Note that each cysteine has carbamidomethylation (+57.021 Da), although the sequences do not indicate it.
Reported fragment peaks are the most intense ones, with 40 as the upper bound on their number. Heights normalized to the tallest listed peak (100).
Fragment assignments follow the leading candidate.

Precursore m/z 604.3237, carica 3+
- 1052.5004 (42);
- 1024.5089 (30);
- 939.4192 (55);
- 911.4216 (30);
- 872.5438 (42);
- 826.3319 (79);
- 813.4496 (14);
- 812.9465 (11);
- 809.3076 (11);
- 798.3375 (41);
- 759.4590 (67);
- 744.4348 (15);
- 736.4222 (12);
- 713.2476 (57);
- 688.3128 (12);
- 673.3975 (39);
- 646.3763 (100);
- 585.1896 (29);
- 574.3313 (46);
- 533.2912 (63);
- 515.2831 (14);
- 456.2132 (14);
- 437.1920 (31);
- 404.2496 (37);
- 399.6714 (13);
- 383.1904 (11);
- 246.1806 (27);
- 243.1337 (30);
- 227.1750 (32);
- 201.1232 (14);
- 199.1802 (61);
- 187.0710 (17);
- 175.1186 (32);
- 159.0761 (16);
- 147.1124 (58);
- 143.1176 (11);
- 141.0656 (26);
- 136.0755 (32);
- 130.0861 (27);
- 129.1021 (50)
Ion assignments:
  646.38 y_6
  826.33 b_7
  759.46 y_7
  533.29 y_5
  199.18 int LI-CO
  147.11 y_1
  713.25 b_6
  939.42 b_8
  129.10 y_1-H2O
  1052.50 b_9
  872.54 y_8
  798.34 a_7
  404.25 y_4
  227.18 int LI
  1024.51 a_9
  911.42 a_8
  243.13 int IE
  585.19 b_5
  130.09 y_1-NH3
  246.18 y_2
  187.07 b_2
  159.08 a_2
  813.45 y_14++ isotope
  515.28 y_5-H2O
  809.31 b_7-NH3
  812.95 y_14++
Possible sequences:
#1 ADNFDQLILLIESAVK and a sodium ion in place of a proton (+21.982 Da), position not fixed by the fragments (fairly confident, 90%)
Source protein: Stage 0 sporulation protein A homolog (Cthe_1378, A3DF81)
Species: Acetivibrio thermocellus
Measured neutral mass: 1809.949 Da

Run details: Recorded for this sample: organism: SEM1b microbial consortium (Ruminiclostridium thermocellum, Coprothermobacter proteolyticus, Methanothermobacter thermautotrophicus and others); material: cells from culture; medium: spruce cellulose medium; time: 18 h. Proteolysis was carried out with trypsin. Which instrument and fragmentation? Q Exactive and HCD.